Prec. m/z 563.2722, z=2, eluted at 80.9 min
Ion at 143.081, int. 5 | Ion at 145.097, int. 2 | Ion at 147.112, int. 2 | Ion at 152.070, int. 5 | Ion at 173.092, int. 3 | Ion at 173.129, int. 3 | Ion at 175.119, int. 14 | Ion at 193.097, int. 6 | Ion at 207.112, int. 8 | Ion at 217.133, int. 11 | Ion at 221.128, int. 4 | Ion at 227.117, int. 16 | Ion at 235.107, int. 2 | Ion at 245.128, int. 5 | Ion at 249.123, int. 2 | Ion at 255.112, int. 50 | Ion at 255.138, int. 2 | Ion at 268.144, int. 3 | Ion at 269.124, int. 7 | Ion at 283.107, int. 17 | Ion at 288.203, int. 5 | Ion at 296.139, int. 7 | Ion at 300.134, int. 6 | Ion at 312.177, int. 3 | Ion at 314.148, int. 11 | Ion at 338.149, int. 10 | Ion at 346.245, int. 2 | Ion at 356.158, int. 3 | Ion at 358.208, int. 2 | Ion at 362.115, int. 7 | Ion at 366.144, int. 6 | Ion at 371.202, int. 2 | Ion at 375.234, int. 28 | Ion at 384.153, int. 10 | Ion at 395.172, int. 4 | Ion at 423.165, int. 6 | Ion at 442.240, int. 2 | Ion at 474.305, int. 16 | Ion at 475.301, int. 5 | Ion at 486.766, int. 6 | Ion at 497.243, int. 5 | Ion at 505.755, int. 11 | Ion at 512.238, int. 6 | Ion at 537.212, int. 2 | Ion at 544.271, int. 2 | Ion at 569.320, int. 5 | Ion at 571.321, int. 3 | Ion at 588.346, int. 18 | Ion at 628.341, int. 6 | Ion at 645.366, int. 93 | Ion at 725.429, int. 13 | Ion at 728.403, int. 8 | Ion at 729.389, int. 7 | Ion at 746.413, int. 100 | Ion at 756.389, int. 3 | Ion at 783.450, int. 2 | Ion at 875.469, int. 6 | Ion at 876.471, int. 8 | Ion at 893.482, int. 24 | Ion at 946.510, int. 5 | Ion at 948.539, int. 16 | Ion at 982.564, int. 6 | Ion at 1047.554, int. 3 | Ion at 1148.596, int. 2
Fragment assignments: y1 175.119, y2 288.203, y3 375.234, y4 474.305, y5 588.346, y6 645.366, y7 746.413, y8 893.482, y3-NH3 358.208, y5-NH3 571.321, y6-NH3 628.341, y7-H2O 728.403, y7-NH3 729.389, y8-H2O 875.469, y9-H2O++ 486.766, b3-H2O 362.115, internal PF-CO 217.133, internal FT-CO 221.128, internal PF 245.128, internal FT 249.123
Putative peptide: C[+31.9898]PFTGNVSIR
Conf.: fairly confident, 90%
Mods: dioxidation on C1
Formula: C47H76N14O16S
Backbone bonds with an ion: 8 of 9
Observed mass: 1124.530 Da
Order not shown by the fragments: C1-P2

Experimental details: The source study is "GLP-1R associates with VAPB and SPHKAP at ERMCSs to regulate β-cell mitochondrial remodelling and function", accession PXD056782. Sample from Rattus norvegicus. Recorded for this sample: material: beta cell line (insulinoma cells); extract: anti-FLAG co-immunoprecipitate, on-bead tryptic digest. For digestion, trypsin was used. Fragment spectra were generated by HCD and measured on Q Exactive.